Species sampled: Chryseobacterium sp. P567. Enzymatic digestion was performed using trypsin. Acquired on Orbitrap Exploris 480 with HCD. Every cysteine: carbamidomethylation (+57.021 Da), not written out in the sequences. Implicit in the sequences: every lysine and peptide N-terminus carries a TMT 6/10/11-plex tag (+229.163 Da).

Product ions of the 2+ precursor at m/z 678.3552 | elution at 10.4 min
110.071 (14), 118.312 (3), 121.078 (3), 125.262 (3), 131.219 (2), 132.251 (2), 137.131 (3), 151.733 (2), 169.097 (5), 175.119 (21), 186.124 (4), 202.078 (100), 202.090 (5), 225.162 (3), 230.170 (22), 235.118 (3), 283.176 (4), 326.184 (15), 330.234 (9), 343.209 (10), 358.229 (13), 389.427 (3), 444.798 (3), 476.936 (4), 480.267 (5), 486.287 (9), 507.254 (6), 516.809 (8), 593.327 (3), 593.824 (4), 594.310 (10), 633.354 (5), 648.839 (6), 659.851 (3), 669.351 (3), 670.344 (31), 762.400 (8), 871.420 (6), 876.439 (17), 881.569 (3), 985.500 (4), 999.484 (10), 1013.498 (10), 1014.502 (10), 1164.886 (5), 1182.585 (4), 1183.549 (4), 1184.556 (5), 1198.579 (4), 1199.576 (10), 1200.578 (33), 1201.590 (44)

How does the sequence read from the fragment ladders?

The precursor, m/z 678.3552 with charge state 2+, has neutral mass 1354.696 Da.

y series, C-terminal end first, starting from the mass of water plus a proton (19.018):
y1 175.119: +156.101 = R
y3 343.209: +168.090 = a gap, perhaps A + P
y4 480.267: +137.058 = H
y5 594.310: +114.043 = N
Subtract the last y ion from the whole peptide (MH+): 761.39 = a stretch of undetermined residues

b ions in order from the N-terminus, measured from a proton (1.007):
b1 358.229: +357.222 = Q with the terminal +229.16
b2 486.287: +128.058 = Q
b3 633.354: +147.067 = F
b4 762.400: +129.046 = E
b5 876.439: +114.039 = N
b6 1013.498: +137.059 = H
Difference between MH+ less water and the last b ion: 324.19 = a stretch of undetermined residues

These steps get as far as QQFENH[168.090 Da]R, leaving the gaps open.

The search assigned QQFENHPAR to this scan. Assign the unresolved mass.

Gap 168.090 -> PA (168.090)
Whole peptide: calculated 1354.694 Da, measured 1354.696.

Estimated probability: 0.99
Identified fragments: 175.12: y1, 343.21: y3, 480.27: y4, 594.31: y5, 358.23: b1, 486.29: b2, 633.35: b3, 762.40: b4, 876.44: b5, 1013.50: b6, 507.25: b6^2, 326.18: y3-NH3, 330.23: a1, 985.50: a6, 669.35: prec-H2O^2, 110.07: immonium H, 230.17: whole tag, 1014.50: b6+i